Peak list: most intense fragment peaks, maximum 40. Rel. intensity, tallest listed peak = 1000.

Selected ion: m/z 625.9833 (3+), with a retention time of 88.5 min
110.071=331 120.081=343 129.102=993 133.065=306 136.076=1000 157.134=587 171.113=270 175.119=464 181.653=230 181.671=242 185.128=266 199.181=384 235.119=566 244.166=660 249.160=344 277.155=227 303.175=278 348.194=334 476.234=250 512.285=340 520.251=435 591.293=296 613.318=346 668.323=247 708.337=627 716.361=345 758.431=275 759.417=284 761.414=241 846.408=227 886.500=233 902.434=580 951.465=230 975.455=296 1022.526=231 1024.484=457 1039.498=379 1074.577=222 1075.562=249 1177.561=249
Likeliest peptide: ALYLYAAAHQDDAVAQR
Confidence: high, 99%
Runners-up: nothing close
Chemical formula: C83H126N24O26; Theoretical neutral mass: 1874.9275 Da; Error: +0.3 ppm; Backbone bonds with an ion: 8 of 16; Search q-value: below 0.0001; Source protein: Broad-specificity linear acyl-CoA dehydrogenase FadE5 (fadE15, O53158); Position in protein: 367-383; Protein's organism: Mycobacterium tuberculosis; Observed mass: 1874.928 Da
Matched peaks: y1 (175.119), y2 (303.175), y8 (902.434), y9 (1039.498), y9(2+) (520.251), y11(2+) (591.293), y13(2+) (708.337), y15(2+) (846.408), b2 (185.128), b3 (348.194), a2 (157.134), imm. H (110.071), imm. Y (136.076)

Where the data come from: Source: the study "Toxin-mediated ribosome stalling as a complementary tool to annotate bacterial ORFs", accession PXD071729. The sample is from Mycobacterium tuberculosis H37Rv. The sample was digested using trypsin. Data were collected on Orbitrap Eclipse.